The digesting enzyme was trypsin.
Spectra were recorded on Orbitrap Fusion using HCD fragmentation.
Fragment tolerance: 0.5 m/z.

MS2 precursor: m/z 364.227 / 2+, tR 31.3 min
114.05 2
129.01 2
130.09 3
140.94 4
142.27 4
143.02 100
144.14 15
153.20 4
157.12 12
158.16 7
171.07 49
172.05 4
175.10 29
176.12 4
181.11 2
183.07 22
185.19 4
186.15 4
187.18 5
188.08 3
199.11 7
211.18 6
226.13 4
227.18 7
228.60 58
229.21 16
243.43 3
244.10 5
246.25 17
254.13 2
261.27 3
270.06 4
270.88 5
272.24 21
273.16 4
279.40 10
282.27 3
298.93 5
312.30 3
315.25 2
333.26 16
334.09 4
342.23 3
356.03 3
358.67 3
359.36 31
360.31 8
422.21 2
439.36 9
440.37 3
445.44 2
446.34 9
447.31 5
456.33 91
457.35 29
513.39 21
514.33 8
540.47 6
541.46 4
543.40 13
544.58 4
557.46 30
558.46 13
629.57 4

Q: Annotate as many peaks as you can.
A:
y1 +R	175.10
y2 +A	246.25
y3 +L	359.36
y4 +P	456.33
y4²⁺	228.60
y5 +T	557.46
y5²⁺	279.40
b2 +GI	171.07
b3 +T	272.24
y1-H2O	157.12
y4-NH3	439.36
b2-H2O	153.20
b3-H2O	254.13
a2	143.02
y3 M+1	360.31
y4-NH3 M+1	440.37
y4 M+1	457.35
y5 M+1	558.46

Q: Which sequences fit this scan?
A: {"GITPLAR": "99%"}

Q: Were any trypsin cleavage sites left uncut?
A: It has none.

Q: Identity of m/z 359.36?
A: The m/z 359.36 peak is y3, meaning the last 3 residues (LAR), charge 1+.